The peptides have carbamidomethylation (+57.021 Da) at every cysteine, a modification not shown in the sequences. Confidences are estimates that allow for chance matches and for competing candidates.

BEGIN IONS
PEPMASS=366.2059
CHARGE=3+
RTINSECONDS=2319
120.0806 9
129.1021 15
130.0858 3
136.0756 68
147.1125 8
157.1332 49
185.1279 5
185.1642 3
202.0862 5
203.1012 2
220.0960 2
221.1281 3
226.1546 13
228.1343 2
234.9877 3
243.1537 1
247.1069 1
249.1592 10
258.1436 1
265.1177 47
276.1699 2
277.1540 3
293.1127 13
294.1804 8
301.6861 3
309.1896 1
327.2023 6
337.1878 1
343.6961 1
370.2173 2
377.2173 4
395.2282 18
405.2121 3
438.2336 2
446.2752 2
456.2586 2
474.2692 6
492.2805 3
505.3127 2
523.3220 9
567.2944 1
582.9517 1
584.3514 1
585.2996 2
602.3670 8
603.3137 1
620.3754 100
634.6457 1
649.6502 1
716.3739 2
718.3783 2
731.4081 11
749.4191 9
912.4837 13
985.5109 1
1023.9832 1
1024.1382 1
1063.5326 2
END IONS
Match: AIYEPKTFK (99%)
Mods: none
Formula: C53H81N11O14
Backbone bonds with an ion: 7 of 8
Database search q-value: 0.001
Protein: Large ribosomal subunit protein bL20m (MRPL20, Q9BYC9)
Protein positions: 106-114
Order not shown by the fragments: A1-I2
Identified fragments:
- 120.08: immonium F
- 129.10: y1-H2O
- 130.09: y1-NH3
- 136.08: immonium Y
- 147.11: y1
- 157.13: a2
- 185.13: b2
- 226.15: internal-PK
- 265.12: internal-YE-CO
- 276.17: y2-H2O
- 277.15: y2-NH3
- 293.11: internal-YE
- 294.18: y2
- 301.69: y5-H2O^2+
- 309.19: internal-PKT-H2O
- 327.20: internal-PKT
- 377.22: y3-H2O
- 395.23: y3
- 474.27: internal-PKTF
- 505.31: y4-H2O
- 523.32: y4
- 602.37: y5-H2O
- 620.38: y5
- 731.41: y6-H2O
- 749.42: y6
- 912.48: y7

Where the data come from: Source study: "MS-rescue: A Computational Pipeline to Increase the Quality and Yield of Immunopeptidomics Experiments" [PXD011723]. Origin (species): Homo sapiens. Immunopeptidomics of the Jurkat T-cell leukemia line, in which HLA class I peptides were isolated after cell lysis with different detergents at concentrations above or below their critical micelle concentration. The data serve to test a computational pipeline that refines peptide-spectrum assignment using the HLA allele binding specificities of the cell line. Take into account that no protease digestion was applied to these peptides. Acquired on Orbitrap Fusion Lumos.